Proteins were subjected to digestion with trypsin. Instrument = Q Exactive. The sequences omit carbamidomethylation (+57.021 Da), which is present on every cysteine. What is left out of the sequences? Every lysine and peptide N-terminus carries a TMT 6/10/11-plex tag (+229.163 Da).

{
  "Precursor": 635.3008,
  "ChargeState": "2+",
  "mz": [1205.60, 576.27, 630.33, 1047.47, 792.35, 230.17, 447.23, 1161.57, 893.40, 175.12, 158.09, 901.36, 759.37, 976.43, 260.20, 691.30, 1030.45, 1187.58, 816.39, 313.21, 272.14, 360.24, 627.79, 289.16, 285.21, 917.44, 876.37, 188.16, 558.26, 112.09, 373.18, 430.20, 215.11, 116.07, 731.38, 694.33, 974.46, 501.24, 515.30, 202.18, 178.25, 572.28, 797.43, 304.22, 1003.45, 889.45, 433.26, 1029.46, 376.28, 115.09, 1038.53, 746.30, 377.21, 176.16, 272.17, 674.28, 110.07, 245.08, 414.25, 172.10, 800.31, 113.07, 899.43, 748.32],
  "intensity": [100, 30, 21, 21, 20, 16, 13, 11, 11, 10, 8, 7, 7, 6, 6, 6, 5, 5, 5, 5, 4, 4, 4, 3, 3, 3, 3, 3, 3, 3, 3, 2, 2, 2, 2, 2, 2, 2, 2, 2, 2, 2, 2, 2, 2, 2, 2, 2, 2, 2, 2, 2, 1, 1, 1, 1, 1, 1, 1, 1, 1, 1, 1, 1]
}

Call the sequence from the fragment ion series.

Precursor m/z 635.3008, charge 2+, neutral mass 1268.587 Da.

y series, C-terminal residue first, counted from water plus a proton (19.018):
y1 175.12: +156.10 = R
y? 289.16: +114.04 = a mass that would fit N, or G + G
y? 447.23: +158.07 = a gap that may be A + S, or G + T (this step gives no order)
y? 576.27: +129.04 = E
y? 691.30: +115.03 = D
y? 792.35: +101.05 = T
y? 893.40: +101.05 = T
Step from the final y ion to the whole peptide (MH+): 376.19 = M(+15.99) with the terminal +229.16

With a proton (1.007) as the starting point, the b ladder from the N-terminus reads:
b1 377.21: +376.20 = M(+15.99) with the terminal +229.16
b? 694.33: +317.12 = a gap that may be M + W (this step gives no order)

Together the steps give M[Oxidation]TTDE[158.07 Da][114.04 Da]R, with each open stretch written as its mass.

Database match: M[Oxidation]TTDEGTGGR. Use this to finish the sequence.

158.07 Da is GT, whose residues add up to 158.069.
114.04 Da is GG, whose residues add up to 114.043.
The whole peptide comes to 1268.587 Da, against 1268.587 measured.

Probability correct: 0.99
Labelled peaks:
- 112.09: immonium R-17
- 158.09: y1-17
- 175.12: y1
- 215.11: y2-17
- 230.17: whole tag
- 272.14: y3-17
- 289.16: y3
- 373.18: y4-17
- 377.21: b1
- 414.25: b2-64
- 430.20: y5-17
- 447.23: y5
- 515.30: b3-64
- 558.26: y6-18
- 576.27: y6
- 630.33: b4-64
- 674.28: y7-17
- 691.30: y7
- 694.33: b4
- 759.37: b5-64
- 792.35: y8
- 816.39: b6-64
- 876.37: y9-17
- 893.40: y9
- 917.44: b7-64
- 974.46: b8-64